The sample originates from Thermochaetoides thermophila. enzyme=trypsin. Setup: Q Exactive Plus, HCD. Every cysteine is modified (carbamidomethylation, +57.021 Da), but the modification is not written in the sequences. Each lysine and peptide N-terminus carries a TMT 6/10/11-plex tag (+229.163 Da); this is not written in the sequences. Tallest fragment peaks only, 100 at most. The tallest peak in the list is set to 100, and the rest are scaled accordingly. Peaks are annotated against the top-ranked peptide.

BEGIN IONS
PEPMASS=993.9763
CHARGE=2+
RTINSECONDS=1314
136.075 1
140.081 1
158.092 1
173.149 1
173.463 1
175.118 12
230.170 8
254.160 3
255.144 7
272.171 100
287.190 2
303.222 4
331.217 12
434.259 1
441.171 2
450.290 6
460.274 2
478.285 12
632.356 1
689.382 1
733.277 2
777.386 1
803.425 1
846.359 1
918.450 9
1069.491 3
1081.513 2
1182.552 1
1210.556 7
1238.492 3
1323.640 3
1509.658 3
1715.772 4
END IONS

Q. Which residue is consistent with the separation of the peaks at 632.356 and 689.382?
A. Measured gap 57.026 versus residue mass 57.021: a match to glycine (G).

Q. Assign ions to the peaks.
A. y1 (175.118), y2 (272.171), y6 (777.386), y8 (1069.491), y13 (1509.658), b1 (331.217), b2 (478.285), b4 (632.356), b5 (689.382), b6 (803.425), b7 (918.450), b8 (1081.513), b9 (1210.556), b10 (1323.640), b13 (1715.772), y1-NH3 (158.092), y2-H2O (254.160), y2-NH3 (255.144), b2-H2O (460.274), a1 (303.222), a2 (450.290), internal PGGND (441.171), Imm-Y (136.075), intact tag (230.170)

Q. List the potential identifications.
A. TFPGGNDYEIYNDPR (confidence 99%)

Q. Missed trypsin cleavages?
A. Missed sites: 0.

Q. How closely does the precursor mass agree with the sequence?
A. The computed m/z is 993.9734; the error is therefore +2.9 ppm.

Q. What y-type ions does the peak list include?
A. y1, y2, y6, y8 and y13.